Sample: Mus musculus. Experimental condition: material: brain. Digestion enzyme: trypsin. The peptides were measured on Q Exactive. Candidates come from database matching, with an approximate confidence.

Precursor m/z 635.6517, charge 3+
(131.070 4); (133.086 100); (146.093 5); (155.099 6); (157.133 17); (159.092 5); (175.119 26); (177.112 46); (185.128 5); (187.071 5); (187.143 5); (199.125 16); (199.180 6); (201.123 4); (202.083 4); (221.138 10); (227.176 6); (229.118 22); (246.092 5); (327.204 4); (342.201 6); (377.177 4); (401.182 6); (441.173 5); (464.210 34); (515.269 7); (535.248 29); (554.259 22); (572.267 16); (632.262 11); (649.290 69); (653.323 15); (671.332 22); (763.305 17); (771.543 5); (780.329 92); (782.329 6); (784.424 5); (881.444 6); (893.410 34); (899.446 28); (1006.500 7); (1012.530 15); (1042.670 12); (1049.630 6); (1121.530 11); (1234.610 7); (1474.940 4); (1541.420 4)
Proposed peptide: EGASNLVIDLIMNASSDR
Estimated confidence: 0.99
Calculated monoisotopic mass: 1903.9309 Da
Bond coverage: 12 of 17
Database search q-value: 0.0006
Protein: Inositol 1,4,5-trisphosphate-gated calcium channel ITPR1 (Itpr1, P11881)
Position in protein: 1801-1818
Taxon: Mus musculus
Observed mass: 1903.933 Da
Fragment ions: y1 175.119; y3 377.177; y4 464.210; y5 535.248; y6 649.290; y7 780.329; y8 893.410; y9 1006.500; y10 1121.530; y11 1234.610; b2 187.071; b6 572.267; b7 671.332; b8 784.424; b9 899.446; b10 1012.530; y6-NH3 632.262; y7-NH3 763.305; b5-H2O 441.173; b6-H2O 554.259; b7-H2O 653.323; b9-H2O 881.444; internal-LI-CO 199.180; internal-ID-CO 201.123; internal-SN 202.083; internal-LI 227.176; internal-ID 229.118; internal-MN 246.092; internal-NLV 327.204; internal-IDL 342.201